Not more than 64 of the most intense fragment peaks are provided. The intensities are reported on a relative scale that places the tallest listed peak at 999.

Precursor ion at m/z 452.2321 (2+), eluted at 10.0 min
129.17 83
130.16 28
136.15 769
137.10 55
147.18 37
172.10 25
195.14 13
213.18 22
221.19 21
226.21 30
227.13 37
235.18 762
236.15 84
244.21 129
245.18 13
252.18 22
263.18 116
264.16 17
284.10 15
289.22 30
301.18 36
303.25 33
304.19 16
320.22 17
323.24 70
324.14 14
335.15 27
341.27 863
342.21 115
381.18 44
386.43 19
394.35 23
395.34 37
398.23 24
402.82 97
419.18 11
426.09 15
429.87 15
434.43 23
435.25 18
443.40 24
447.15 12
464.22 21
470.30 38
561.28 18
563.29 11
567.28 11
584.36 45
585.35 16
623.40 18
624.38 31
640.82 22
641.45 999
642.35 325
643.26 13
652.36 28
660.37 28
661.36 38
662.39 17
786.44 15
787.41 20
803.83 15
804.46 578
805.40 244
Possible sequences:
#1 VYGNEPPK (almost certain, 99%)
Modifications: none; Formula: C41H62N10O13; Theoretical neutral mass: 902.4498 Da; Bonds covered: 7 of 7; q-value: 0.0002; Species: Ruminiclostridium cellulolyticum; Measured neutral mass: 902.450 Da
Peak labels:
- y1 +K, 147.18
- y2 +P, 244.21
- y3 +P, 341.27
- y4 +E, 470.30
- y5 +N, 584.36
- y6 +G, 641.45
- y7 +Y, 804.46
- y7^2+, 402.82
- b2 +VY, 263.18
- b6, 660.37
- y1-18, 129.17
- y2-18, 226.21
- y3-18, 323.24
- y6-17, 624.38
- y7-17, 787.41
- a2, 235.18
- p-18^2+, 443.40
- imm Y, 136.15
- y5 M+1, 585.35
- y6 M+1, 642.35
- y7 M+1, 805.40

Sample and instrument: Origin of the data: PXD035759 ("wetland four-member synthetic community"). Sample conditions: organism: Ruminiclostridium cellulolyticum + Desulfovibrio vulgaris + Methanospirillum hungatei + Methanosaeta concilii; strain: H10 + Hildenborough + JF-1 + GP6; material: cells (quad-culture cell pellet); medium: modified VM medium with 10 g/L cellulose. enzyme=trypsin. Tandem mass spectra were obtained on LTQ Orbitrap Elite by means of HCD fragmentation. Fragment masses are of low resolution, good to about 0.5 m/z.